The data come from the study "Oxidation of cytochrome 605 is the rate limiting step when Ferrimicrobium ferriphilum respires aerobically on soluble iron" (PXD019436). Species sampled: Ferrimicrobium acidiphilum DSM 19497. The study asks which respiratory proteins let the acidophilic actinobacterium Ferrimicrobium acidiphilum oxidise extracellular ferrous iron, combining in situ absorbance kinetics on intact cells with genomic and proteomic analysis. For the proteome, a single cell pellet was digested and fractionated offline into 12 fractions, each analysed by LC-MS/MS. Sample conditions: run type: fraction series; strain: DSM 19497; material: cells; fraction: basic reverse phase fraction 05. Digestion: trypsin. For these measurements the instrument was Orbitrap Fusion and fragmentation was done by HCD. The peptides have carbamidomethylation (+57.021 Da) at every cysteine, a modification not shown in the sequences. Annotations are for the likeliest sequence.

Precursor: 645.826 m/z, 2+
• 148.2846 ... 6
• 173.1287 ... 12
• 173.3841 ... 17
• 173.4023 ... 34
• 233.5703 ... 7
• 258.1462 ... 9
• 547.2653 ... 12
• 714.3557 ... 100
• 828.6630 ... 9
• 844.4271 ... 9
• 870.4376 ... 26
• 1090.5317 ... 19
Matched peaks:
714.3557 y6
870.4376 y8
1090.5317 y10
258.1462 b3
173.1287 a2
Call: SLGYGVPAENQR
Match confidence: good
Modifications: none
Chemical formula: C55H87N17O19
Calculated monoisotopic mass: 1289.6364 Da
Bond coverage: 4 of 11
Organism: Ferrimicrobium acidiphilum
Measured neutral mass: 1289.637 Da
Specificity: one end was not made by the enzyme
Residues whose order the peaks leave open: S1-L2, G5-V6, P7-R12